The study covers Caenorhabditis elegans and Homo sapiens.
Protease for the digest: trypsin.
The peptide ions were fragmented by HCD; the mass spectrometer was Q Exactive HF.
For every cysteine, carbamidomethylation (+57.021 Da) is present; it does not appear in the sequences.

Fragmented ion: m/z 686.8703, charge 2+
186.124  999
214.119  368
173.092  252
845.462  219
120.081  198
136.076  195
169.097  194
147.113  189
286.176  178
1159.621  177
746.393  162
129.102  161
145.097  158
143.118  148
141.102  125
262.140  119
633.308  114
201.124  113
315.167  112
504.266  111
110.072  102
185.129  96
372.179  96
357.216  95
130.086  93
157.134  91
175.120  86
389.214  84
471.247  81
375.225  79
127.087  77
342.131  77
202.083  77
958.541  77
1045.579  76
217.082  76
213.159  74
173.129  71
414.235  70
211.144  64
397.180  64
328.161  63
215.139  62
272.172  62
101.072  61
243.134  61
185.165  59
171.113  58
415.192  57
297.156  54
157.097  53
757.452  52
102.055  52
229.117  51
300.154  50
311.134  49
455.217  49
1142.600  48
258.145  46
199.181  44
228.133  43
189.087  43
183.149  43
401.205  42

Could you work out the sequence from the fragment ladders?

Since the precursor at m/z 686.8703 has charge 2+, its neutral mass is 1371.726 Da.

y ladder (C-terminus first), start = water + proton (19.018):
y1 147.113: +128.095 = K
y2 262.140: +115.027 = D
y3 375.225: +113.085 = L/I
y4 504.266: +129.041 = E
y5 633.308: +129.042 = E
y6 746.393: +113.085 = L/I
y7 845.462: +99.069 = V
y8 958.541: +113.079 = L/I
y9 1045.579: +87.038 = S
y10 1159.621: +114.042 = N
Between the last y ion and the whole peptide (MH+): 213.11 = perhaps G + R, or N + V (order unknown)

b ladder as read from the N-terminus, with a proton (1.007) as the base:
b2 214.119: +213.112 = perhaps G + R, or N + V (order unknown)
b3 328.161: +114.042 = N
b4 415.192: +87.031 = S

The steps fix (213.112 Da)NSLVLEELDK, where a mass stands for residues that they leave open. Read L as L or I.

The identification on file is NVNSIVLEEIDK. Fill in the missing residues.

- NV: calculated 213.111, observed 213.112
The peptide's calculated mass is 1371.725 Da.

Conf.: 99%
Peaks accounted for: 186.12 is a_2, 214.12 is b_2, 845.46 is y_7, 147.11 is y_1, 1159.62 is y_10, 746.39 is y_6, 129.10 is y_1-H2O, 262.14 is y_2, 633.31 is y_5, 201.12 is int. SI, 315.17 is int. NSI, 504.27 is y_4, 372.18 is int. LEE, 357.22 is y_3-H2O, 130.09 is y_1-NH3, 471.25 is int. VLEE, 375.23 is y_3, 202.08 is int. NS, 958.54 is y_8, 1045.58 is y_9, 213.16 is int. IV, 173.13 is int. SI-CO, 414.24 is int. VNSI, 397.18 is b_4-H2O, 328.16 is b_3, 215.14 is int. LE-CO, 243.13 is int. LE, 185.17 is int. IV-CO, 415.19 is b_4, 297.16 is int. NSI-H2O, 102.06 is E immonium, 229.12 is int. ID, 311.13 is b_3-NH3, 1142.60 is y_10-NH3